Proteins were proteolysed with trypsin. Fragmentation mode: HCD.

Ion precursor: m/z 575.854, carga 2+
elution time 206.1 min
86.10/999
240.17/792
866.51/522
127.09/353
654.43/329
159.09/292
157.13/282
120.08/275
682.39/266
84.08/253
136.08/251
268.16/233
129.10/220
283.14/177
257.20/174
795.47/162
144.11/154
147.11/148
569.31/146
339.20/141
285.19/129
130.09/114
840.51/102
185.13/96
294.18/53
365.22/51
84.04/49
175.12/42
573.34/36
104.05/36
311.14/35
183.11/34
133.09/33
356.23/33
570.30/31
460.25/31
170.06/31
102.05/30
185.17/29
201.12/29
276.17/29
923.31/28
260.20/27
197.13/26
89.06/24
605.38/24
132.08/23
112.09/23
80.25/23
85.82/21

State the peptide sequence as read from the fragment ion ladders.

The precursor at m/z 575.854 with charge 2+ has a neutral mass of 1149.693 Da.

y ions, from the C-terminus, starting at water plus a proton (19.018):
y1 147.11: +128.09 = K
y2 294.18: +147.07 = F
y3 365.22: +71.04 = A
y5 569.31: +204.09 = possibly F + G
y6 682.39: +113.08 = L/I
y7 795.47: +113.08 = L/I
y8 866.51: +71.04 = A
Gap from the last y ion to MH+: 284.19 = possibly K + R

From the N-terminus, the b series, with one proton (1.007) as its origin:
b2 285.19: +284.18 = possibly K + R
b3 356.23: +71.04 = A

Partial sequence: [284.18 Da]ALL[204.09 Da]AFK. I and L are not distinguished.

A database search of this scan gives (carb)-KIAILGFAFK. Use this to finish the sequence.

Gap 284.18 -> (carb)-KI (284.185)
Gap 204.09 -> GF (204.090)
Total: 1149.691 Da calculated, 1149.693 Da from the precursor.

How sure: 99%
Peak assignments:
immonium K-NH3	84.08
immonium L/I	86.10
immonium F	120.08
y1-H2O	129.10
y1-NH3	130.09
a1	144.11
y1	147.11
internal IA-CO	157.13
internal IA	185.13
a2	257.20
b2-NH3	268.16
y2-H2O	276.17
b2	285.19
y2	294.18
b3-NH3	339.20
b3	356.23
y3	365.22
y5	569.31
y6	682.39
y7	795.47
b8-NH3	840.51
y8	866.51